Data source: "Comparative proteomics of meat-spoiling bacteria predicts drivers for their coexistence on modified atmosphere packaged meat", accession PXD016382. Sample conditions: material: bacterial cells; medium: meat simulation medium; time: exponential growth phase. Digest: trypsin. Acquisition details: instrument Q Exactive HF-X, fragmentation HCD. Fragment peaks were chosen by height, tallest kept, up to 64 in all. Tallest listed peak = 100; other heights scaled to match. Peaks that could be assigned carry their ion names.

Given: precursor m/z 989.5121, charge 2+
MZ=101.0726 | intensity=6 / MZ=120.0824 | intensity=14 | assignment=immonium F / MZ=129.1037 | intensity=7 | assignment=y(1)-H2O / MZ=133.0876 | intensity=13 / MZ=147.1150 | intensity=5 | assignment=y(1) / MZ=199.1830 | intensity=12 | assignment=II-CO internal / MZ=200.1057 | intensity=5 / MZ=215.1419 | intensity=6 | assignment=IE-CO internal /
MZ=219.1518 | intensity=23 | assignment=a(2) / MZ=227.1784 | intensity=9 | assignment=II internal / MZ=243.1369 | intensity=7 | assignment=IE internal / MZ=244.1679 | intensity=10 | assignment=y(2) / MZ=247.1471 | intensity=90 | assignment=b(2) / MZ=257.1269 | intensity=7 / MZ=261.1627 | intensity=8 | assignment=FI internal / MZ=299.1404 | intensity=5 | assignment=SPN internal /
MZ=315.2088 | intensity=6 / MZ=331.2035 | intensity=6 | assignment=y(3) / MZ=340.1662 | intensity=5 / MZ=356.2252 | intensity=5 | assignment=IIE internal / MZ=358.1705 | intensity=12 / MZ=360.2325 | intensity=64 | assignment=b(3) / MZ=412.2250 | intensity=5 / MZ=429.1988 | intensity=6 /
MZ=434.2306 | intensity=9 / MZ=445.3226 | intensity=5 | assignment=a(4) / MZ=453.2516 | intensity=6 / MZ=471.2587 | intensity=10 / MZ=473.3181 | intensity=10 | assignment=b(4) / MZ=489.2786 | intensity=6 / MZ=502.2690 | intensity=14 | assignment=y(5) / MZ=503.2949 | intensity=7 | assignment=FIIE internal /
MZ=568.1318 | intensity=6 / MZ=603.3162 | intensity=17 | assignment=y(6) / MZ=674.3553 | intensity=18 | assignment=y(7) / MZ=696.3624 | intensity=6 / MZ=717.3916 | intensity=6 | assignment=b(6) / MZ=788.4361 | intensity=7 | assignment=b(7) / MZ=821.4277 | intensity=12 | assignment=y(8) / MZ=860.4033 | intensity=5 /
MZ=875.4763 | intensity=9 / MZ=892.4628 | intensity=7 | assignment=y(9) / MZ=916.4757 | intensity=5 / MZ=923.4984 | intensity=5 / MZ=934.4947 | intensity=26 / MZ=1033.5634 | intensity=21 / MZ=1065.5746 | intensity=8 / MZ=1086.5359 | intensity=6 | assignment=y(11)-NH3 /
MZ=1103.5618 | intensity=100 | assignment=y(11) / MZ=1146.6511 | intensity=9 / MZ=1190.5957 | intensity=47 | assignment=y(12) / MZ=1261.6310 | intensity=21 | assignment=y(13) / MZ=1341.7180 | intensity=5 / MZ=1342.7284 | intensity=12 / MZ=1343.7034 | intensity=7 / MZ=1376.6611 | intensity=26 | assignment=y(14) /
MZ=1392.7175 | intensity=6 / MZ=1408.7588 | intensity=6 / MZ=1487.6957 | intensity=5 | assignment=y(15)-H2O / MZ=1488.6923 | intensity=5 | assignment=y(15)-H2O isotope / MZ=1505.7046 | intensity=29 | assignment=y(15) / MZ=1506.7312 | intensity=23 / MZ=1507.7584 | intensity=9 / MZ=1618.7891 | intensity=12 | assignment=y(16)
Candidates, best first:
* VFIIEDASPNAFATGNSPK: confident
Elemental formula: C89H136N22O29
Precursor mass error: +12.8 ppm
Matched intensity: 70%
Bonds covered: 15 of 18
Source protein: Protease HtpX homolog (htpX, A0AB35FZ12)
Location: 101-119
Organism: Leuconostoc gelidum
Observed mass: 1977.010 Da
Order not shown by the fragments: V1-F2, P9-N10, G15-N16